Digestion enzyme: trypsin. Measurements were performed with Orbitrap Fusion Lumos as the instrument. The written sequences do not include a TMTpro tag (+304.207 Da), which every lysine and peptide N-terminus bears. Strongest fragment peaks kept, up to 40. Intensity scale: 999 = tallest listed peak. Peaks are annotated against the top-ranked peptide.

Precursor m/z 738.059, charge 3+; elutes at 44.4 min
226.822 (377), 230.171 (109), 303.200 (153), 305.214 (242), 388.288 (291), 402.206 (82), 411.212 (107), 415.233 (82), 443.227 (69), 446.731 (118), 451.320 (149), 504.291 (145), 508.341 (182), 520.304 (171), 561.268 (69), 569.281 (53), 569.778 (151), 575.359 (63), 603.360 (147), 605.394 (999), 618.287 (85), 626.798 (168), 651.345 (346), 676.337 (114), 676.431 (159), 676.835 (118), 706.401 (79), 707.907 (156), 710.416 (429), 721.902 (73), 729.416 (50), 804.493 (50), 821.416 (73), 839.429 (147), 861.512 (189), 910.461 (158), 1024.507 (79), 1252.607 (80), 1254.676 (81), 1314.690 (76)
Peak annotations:
y3²⁺: 303.200
whole tag: 305.214
y1: 451.320
y2: 508.341
b3: 520.304
y3: 605.394
b4: 651.345
y4: 676.431
y6: 804.493
b6-H2O: 821.416
b6: 839.429
y7: 861.512
b7: 910.461
b8: 1024.507
Candidates, best first:
#1 SGAMSTANNNVGGAAPGK: 0.99
Monoisotopic mass: 2211.1563 Da; Cleavages seen: 11 of 17; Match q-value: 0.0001; Observed mass: 2211.155 Da